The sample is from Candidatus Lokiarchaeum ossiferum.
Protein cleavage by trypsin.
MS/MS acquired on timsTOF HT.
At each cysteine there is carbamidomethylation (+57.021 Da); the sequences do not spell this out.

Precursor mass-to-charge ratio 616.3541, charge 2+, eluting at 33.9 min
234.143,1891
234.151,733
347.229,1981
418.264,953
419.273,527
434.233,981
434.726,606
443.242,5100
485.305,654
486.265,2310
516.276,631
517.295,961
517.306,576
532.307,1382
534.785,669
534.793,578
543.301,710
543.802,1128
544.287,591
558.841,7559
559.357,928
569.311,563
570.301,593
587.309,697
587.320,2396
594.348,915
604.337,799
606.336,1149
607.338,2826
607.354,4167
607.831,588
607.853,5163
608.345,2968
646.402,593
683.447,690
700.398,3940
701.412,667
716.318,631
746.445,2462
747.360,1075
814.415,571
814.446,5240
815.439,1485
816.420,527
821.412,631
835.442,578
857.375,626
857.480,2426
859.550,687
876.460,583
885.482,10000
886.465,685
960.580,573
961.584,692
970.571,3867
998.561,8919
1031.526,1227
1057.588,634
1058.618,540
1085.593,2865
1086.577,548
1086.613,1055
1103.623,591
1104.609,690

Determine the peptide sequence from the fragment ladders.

Precursor neutral mass is 1230.694 Da (m/z 616.3541, charge state 2+).

From a start of water plus a proton (19.018), the y ions read from the C-terminal end:
y2 234.143: +215.125 = a gap (could be K + S, in either order)
y3 347.229: +113.086 = L/I
y4 418.264: +71.035 = A
y5 532.307: +114.043 = N
y7 746.445: +214.138 = a gap (could be L/I + T, in either order)
y9 960.580: +214.135 = a gap (could be L/I + T, in either order)
Delta (MH+ - last y): 271.12 = a gap (could be D + R, in either order)

Take a proton (1.007) as the start and read the b series from the N-terminus:
b? 486.265: +485.258 = residues left unassigned
b? 587.320: +101.055 = T
b? 700.398: +113.078 = L/I
b? 814.446: +114.048 = N
b? 885.482: +71.036 = A
b? 998.561: +113.079 = L/I
b? 1085.593: +87.032 = S
What remains between the final b ion and the whole peptide (MH+, less water)? 128.10 = K

From these steps alone: <271.12><214.135>TLNALSK. L is written for L/I.

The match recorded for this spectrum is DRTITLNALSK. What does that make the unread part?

DR weighs 271.128, for the gap of 271.12.
TI weighs 214.132, for the gap of 214.135.
Its calculated mass is 1230.693 Da, and the precursor gives 1230.694.

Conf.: high
Annotation:
234.14 → y2
347.23 → y3
418.26 → y4
434.23 → b8-H2O++
434.73 → b8-NH3++
443.24 → b8++
486.27 → b4
532.31 → y5
534.79 → b10-NH3++
543.30 → b10++
558.84 → y10++
569.31 → b5-H2O
587.32 → b5
607.35 → p-H2O++
607.83 → p-NH3++
607.85 → p-H2O++ M+1
700.40 → b6
746.45 → y7
814.45 → b7
857.48 → a8
885.48 → b8
960.58 → y9
961.58 → y9 M+1
970.57 → a9
998.56 → b9
1085.59 → b10